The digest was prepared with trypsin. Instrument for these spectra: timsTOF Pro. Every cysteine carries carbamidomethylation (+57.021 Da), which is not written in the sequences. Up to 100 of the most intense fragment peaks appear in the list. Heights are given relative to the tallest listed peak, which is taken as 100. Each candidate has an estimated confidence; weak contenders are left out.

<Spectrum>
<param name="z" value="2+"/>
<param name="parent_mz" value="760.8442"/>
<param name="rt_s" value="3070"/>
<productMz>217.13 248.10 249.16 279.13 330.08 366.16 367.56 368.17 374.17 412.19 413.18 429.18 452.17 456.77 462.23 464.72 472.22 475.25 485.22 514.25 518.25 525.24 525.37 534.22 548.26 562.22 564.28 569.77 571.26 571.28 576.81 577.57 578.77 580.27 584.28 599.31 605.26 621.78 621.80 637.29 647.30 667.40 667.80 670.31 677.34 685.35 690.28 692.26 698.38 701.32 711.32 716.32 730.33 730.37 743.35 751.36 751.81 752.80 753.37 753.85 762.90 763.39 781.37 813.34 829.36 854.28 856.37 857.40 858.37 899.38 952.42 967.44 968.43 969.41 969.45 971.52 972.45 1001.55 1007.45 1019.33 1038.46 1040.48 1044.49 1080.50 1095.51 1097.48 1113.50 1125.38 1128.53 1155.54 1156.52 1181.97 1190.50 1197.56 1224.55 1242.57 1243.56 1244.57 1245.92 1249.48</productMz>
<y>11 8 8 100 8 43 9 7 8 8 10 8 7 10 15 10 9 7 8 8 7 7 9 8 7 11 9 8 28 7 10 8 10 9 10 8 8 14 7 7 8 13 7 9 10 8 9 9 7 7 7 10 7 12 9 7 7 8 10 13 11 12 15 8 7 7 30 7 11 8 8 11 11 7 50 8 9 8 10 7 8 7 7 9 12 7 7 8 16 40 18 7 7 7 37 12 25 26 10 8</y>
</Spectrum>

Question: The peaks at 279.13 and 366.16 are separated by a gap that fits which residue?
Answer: A gap of 87.03 fits serine (S), residue mass 87.03.

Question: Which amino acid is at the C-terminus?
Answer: Y (tyrosine).

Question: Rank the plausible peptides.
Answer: FQHTGPGMLWSPY
Chance of being right: 99%
Lower-ranked matches: nothing close

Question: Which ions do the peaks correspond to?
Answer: 279.13 y2, 366.16 y3, 1007.45 y9, 514.25 b4, 571.26 b5, 856.37 b8, 969.45 b9, 1155.54 b10, 1242.57 b11, 621.80 b11 2+, 670.31 b12 2+, 534.22 y4-H2O, 952.42 b9-NH3, 569.77 b10-NH3 2+, 1224.55 b11-H2O

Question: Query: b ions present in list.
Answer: b4, b5, b8, b9, b10, b11 and b12.

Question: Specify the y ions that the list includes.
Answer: y2, y3 and y9.